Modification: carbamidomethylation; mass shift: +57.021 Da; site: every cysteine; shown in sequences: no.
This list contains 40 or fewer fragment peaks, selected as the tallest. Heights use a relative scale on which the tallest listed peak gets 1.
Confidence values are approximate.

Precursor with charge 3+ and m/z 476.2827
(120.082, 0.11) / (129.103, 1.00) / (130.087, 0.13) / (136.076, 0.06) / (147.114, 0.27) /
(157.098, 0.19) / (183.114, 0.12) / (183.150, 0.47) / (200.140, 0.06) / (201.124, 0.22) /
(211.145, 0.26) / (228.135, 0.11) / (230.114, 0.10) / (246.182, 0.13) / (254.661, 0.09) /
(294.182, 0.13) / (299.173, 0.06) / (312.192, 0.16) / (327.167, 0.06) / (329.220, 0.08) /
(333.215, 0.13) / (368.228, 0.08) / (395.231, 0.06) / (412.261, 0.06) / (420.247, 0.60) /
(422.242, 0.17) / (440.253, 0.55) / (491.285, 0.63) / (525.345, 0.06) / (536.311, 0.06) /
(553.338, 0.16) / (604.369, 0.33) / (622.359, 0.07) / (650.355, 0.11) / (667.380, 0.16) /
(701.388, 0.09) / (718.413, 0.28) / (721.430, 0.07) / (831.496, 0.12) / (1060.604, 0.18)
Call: GVPLTQLNLASSVK (high, 99%)
Formula: C63H111N17O20; Theoretical neutral mass: 1425.8191 Da; Error: +5.0 ppm; Neutral mass: 1425.826 Da; Stretches of unproven order: G1-V2, P3-L4, T5-Q6
Identified fragments:
147.11,y1
246.18,y2
333.22,y3
420.25,y4
491.29,y5
604.37,y6
718.41,y7
831.50,y8
1060.60,y10
157.10,b2
130.09,y1-NH3
701.39,y7-NH3
129.10,a2
183.15,internal PL-CO
200.14,internal LN-CO
211.15,internal PL
228.14,internal LN
230.11,internal TQ
294.18,internal PLT-H2O
299.17,internal NLA
312.19,internal PLT
440.25,internal PLTQ
553.34,internal PLTQL
667.38,internal PLTQLN

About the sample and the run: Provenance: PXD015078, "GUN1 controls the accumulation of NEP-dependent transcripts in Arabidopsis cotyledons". The sample derives from Arabidopsis thaliana. Sample details: strain: Col-0; genotype: wild type; material: seedlings (cotyledons); treatment: none (no lincomycin); time: 6 days after sowing; extract: soluble protein fraction. Proteolytic enzyme: trypsin. The measurements were made on Q Exactive.